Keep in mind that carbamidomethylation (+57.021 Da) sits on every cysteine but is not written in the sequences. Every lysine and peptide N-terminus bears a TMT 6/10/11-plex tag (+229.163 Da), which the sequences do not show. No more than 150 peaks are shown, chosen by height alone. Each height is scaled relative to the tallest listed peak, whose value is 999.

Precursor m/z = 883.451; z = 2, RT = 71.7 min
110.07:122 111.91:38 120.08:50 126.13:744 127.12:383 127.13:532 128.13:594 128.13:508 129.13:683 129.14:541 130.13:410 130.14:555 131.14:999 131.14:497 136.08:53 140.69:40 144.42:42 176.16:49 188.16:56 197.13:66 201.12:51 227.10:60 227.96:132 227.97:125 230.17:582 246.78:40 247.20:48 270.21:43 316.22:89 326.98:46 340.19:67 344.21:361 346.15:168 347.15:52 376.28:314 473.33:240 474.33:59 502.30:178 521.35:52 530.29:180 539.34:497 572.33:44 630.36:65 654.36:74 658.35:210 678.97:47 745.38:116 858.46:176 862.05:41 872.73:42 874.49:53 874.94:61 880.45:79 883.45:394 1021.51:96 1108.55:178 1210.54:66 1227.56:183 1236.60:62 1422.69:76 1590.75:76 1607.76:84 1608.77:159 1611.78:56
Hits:
1. NWQSYGFDYK, probability 0.99
Modified residues: only the fixed ones; Calculated monoisotopic mass: 1764.8877 Da; Cleavages seen: 8 of 9; Protein match: NADH dehydrogenase [ubiquinone] 1 beta subcomplex subunit 11, mitochondrial (NP15.6, Q9V3L7); Protein positions: 57-66
Marked peaks: y(1) at 376.28, y(2) at 539.34, y(3) at 654.36, y(5) at 858.46, y(6) at 1021.51, y(7) at 1108.55, y(8) at 1236.60, y(9) at 1422.69, b(1) at 344.21, b(2) at 530.29, b(3) at 658.35, b(4) at 745.38, b(8) at 1227.56, b(8)-NH3 at 1210.54, a(1) at 316.22, a(2) at 502.30, a(3) at 630.36, precursor-NH3 2+ at 874.94, precursor 2+ at 883.45, imm. F at 120.08, imm. Y at 136.08, intact tag at 230.17, reporter ion at 126.13, reporter ion at 127.12, reporter ion at 127.13, reporter ion at 128.13, reporter ion at 128.13, reporter ion at 129.13, reporter ion at 129.14, reporter ion at 130.13, reporter ion at 130.14, reporter ion at 131.14, reporter ion at 131.14

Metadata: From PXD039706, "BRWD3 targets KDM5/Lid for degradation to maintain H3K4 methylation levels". Taxonomy: Drosophila melanogaster. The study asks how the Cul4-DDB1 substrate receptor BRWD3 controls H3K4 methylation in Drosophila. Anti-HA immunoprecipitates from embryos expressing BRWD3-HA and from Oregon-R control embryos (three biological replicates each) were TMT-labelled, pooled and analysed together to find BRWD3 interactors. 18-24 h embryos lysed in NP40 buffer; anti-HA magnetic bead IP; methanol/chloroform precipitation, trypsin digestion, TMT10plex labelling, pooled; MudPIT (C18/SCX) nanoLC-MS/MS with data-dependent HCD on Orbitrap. Experimental condition: material: embryos; time: 18-24 h after egg laying; extract: anti-HA immunoprecipitation; mixed conditions: BRWD3-HA IP and Oregon-R control IP, 3 replicates each. Enzymatic digestion was performed using trypsin. Instrument used: Orbitrap Fusion. Fragmentation used: HCD.